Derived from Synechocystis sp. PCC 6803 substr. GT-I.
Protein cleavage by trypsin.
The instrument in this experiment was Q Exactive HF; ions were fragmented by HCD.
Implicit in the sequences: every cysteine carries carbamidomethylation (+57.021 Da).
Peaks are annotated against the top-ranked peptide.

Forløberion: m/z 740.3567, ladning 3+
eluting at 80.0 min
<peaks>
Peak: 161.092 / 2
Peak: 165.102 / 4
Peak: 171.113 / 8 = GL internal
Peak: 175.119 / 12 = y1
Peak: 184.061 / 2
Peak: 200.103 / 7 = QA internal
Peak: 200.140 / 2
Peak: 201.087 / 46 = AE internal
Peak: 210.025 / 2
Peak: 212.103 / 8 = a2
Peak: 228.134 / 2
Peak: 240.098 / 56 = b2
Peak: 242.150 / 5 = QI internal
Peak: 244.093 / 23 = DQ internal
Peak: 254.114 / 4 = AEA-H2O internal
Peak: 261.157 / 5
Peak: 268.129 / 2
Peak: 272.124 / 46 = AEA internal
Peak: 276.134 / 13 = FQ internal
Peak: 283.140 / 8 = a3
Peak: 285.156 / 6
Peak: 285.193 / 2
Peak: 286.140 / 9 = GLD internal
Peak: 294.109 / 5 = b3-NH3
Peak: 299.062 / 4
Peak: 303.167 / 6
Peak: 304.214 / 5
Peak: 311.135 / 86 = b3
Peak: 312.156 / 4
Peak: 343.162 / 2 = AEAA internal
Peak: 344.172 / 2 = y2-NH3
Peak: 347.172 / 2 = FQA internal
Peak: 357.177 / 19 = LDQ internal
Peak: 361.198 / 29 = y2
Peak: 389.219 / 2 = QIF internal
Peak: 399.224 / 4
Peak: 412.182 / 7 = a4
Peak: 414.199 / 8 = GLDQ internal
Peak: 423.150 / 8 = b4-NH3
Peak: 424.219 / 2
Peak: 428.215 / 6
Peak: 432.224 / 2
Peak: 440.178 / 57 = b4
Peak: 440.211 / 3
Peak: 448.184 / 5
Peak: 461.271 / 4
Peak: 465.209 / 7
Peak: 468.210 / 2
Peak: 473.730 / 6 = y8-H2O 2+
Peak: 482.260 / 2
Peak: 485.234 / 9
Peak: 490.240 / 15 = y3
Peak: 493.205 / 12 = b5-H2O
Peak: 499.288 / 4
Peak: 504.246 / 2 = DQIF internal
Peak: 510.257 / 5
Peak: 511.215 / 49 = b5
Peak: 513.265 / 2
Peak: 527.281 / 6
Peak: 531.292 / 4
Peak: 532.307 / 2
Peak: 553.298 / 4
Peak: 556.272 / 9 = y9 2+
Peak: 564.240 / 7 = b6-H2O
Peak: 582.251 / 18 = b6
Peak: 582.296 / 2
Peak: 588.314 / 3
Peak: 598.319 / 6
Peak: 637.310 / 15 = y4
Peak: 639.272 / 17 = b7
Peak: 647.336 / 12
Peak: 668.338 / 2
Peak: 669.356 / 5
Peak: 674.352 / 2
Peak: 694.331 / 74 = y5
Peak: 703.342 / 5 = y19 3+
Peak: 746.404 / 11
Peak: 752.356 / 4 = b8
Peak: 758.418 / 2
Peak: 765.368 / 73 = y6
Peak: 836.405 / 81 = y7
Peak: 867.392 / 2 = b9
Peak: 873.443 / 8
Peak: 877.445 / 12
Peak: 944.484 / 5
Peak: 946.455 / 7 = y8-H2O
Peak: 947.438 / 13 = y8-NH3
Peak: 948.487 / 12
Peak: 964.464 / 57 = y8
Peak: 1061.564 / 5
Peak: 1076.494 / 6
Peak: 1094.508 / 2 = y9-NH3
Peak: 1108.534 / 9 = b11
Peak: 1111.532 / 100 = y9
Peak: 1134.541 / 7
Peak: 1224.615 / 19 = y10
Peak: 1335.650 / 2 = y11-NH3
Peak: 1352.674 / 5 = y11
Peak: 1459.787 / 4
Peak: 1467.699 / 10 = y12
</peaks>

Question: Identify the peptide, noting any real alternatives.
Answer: (pyro)-QQAEAAGLDQIFQAAGFEWR (confidence 99%)